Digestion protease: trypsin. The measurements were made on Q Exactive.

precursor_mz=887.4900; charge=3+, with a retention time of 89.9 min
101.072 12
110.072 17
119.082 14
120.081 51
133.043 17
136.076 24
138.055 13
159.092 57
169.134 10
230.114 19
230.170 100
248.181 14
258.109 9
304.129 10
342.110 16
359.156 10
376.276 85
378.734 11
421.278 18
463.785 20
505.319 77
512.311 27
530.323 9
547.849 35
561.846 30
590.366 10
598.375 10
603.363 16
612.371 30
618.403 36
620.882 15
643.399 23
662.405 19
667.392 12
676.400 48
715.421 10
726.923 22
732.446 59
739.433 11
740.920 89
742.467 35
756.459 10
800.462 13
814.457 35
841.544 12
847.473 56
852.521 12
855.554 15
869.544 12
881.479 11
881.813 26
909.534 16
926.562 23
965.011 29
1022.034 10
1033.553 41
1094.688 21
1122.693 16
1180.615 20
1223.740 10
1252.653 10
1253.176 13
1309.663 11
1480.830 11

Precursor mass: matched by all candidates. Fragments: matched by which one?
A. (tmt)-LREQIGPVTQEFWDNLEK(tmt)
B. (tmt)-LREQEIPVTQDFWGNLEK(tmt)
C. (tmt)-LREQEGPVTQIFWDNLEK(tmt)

Pick A, (tmt)-LREQIGPVTQEFWDNLEK(tmt). Compare the matched b and y ions: 24 for A, 8 for B and 14 for C.

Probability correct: 0.99
Peak identities: 101.072 = immonium Q; 120.081 = immonium F; 159.092 = immonium W; 230.114 = internal TQ; 230.170 = cleaved tag; 258.109 = internal EQ; 359.156 = internal TQE; 376.276 = y(1); 378.734 = b(4)²⁺; 463.785 = b(6)²⁺; 505.319 = y(2); 512.311 = b(7)²⁺; 561.846 = b(8)²⁺; 603.363 = b(9)-H2O²⁺; 612.371 = b(9)²⁺; 618.403 = y(3); 667.392 = b(10)-H2O²⁺; 676.400 = b(10)²⁺; 715.421 = y(4)-NH3; 732.446 = y(4); 739.433 = b(4)-NH3; 740.920 = b(11)²⁺; 756.459 = b(4); 814.457 = b(12)²⁺; 841.544 = a(5); 847.473 = y(5); 852.521 = b(5)-NH3; 869.544 = b(5); 881.479 = p-H2O³⁺; 881.813 = p-NH3³⁺; 909.534 = b(6)-NH3; 926.562 = b(6); 965.011 = b(14)²⁺; 1022.034 = b(15)²⁺; 1033.553 = y(6); 1094.688 = a(8); 1122.693 = b(8); 1180.615 = y(7); 1223.740 = b(9); 1309.663 = y(8); 1480.830 = b(11)